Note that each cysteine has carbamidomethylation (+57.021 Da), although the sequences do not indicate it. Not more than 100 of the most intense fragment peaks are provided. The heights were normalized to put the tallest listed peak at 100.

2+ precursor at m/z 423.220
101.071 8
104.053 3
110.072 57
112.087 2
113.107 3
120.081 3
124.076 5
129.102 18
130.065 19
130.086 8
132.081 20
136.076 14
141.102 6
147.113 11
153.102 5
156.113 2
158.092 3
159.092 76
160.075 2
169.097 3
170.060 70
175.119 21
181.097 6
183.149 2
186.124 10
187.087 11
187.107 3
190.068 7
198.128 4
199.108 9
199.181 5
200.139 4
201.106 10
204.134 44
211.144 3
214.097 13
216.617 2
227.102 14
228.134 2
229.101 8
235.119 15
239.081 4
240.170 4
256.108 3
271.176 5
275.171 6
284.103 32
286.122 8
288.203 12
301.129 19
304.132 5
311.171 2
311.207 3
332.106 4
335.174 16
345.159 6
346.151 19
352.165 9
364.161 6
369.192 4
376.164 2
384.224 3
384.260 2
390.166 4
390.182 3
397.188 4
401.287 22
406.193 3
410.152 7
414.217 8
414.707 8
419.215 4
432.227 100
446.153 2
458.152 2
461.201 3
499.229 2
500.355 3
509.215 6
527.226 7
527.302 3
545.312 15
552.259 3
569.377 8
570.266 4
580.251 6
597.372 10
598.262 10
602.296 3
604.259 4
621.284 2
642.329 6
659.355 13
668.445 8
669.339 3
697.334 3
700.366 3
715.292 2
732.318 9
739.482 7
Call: WNIPMGK - 0.99
Modified residues: none
Formula: C39H60N10O9S
Calculated monoisotopic mass: 844.4265 Da
Share of listed intensity explained: 40%
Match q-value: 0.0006
Peptide ends: one end was not made by the enzyme
Order not shown by the fragments: none
Peak labels: 432.227: y4; 159.092: W immonium; 204.134: y2; 284.103: b2-NH3; 301.129: b2; 129.102: y1-H2O; 335.174: y3; 545.312: y5; 659.355: y6; 147.113: y1; 186.124: y2-H2O; 130.086: y1-NH3; 286.122: internal-PMG; 414.217: b3; 414.707: parent-NH3++; 642.329: y6-NH3; 397.188: b3-NH3; 104.053: M immonium; 187.107: y2-NH3; 216.617: y4++

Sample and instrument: The digestion used trypsin. The measurements were made on Q Exactive HF-X.